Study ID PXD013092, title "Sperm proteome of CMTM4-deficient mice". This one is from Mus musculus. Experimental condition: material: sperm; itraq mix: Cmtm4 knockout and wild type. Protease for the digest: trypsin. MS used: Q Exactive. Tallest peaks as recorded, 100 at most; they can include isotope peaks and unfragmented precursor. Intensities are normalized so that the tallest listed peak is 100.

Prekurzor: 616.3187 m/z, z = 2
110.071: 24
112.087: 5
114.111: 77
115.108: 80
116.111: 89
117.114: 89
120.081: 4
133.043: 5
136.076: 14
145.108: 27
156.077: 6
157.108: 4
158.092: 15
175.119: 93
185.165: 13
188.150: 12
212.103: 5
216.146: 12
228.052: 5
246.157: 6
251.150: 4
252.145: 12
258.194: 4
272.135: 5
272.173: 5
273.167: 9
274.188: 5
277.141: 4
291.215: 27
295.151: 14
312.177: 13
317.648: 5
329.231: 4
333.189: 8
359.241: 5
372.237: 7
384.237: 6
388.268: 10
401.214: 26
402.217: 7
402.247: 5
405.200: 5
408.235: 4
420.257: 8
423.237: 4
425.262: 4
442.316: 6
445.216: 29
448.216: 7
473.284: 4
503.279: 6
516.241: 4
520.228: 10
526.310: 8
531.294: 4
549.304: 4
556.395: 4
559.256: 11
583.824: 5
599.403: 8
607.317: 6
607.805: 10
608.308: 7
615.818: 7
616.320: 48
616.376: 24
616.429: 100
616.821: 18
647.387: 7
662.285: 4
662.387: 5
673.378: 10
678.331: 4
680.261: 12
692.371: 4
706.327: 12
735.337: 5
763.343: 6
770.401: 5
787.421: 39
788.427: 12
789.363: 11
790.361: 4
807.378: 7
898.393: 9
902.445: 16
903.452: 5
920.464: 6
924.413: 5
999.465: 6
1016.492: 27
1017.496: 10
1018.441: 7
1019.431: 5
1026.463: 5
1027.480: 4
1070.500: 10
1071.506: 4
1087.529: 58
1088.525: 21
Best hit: [iTRAQ4plex]-ANDNFTIHR (confidence 0.99)
Theoretical neutral mass: 1230.6227 Da; Precursor mass error: +0.1 ppm; Share of listed intensity explained: 60%; Cleavages seen: 8 of 8; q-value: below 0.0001; Protein match: von Willebrand factor A domain-containing protein 5A (Vwa5a, Q99KC8); Position in protein: 539-547; Taxon: Mus musculus; Precursor neutral mass: 1230.623 Da; Residues whose order the peaks leave open: none
Peak assignments: 175.12 y1 +R, 312.18 y2 +H, 425.26 y3 +I, 526.31 y4 +T, 673.38 y5 +F, 787.42 y6 +N, 902.45 y7 +D, 1016.49 y8 +N, 216.15 b1 +[iTRAQ4plex]-A, 445.22 b3 +ND, 559.26 b4 +N, 706.33 b5 +F, 807.38 b6 +T, 920.46 b7 +I, 157.11 y1-H2O, 158.09 y1-NH3, 295.15 y2-NH3, 408.24 y3-NH3, 770.40 y6-NH3, 999.47 y8-NH3, 789.36 b6-H2O, 188.15 a1, 678.33 a5, 607.32 prec-H2O^2, 607.81 prec-NH3^2, 616.32 prec^2, 251.15 int IH, 110.07 immonium H, 112.09 immonium R-NH3, 120.08 immonium F, 145.11 cleaved tag, 114.11 tag reporter, 115.11 tag reporter, 116.11 tag reporter, 117.11 tag reporter, 608.31 prec-NH3^2+i, 616.82 prec^2+i, 788.43 y6+i, 790.36 b6-H2O+i, 903.45 y7+i, 1017.50 y8+i